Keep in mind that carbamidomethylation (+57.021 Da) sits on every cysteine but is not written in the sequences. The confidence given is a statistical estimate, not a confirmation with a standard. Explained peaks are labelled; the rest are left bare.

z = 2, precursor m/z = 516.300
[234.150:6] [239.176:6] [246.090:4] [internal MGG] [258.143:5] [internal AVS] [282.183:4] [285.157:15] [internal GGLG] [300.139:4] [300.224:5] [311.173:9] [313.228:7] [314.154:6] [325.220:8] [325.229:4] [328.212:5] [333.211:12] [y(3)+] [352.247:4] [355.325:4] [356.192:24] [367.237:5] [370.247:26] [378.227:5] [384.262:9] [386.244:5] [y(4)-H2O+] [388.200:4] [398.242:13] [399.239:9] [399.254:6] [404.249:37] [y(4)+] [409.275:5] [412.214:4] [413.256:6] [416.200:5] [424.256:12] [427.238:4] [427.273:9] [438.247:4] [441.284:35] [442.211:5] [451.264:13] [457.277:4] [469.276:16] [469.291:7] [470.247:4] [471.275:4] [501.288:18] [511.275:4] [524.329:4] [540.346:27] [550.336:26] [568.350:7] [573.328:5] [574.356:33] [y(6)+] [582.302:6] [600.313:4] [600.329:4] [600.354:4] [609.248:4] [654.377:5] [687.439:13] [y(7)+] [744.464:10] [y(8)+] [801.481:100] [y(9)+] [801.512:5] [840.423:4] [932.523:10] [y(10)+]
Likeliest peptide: VMGGLGLAVSK
Conf.: almost certain, 99%
Formula: C45H82N12O13S | Theoretical neutral mass: 1030.5845 Da | Backbone bonds with an ion: 7 of 10 | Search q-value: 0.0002 | Order taken from the database: G6-L7, V9-K11

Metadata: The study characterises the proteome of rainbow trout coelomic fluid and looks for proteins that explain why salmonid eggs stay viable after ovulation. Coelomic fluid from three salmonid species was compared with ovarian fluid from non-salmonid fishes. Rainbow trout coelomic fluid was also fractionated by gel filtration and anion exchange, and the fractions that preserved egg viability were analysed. The peptides come from proteins digested with trypsin. Spectrometer: timsTOF Pro.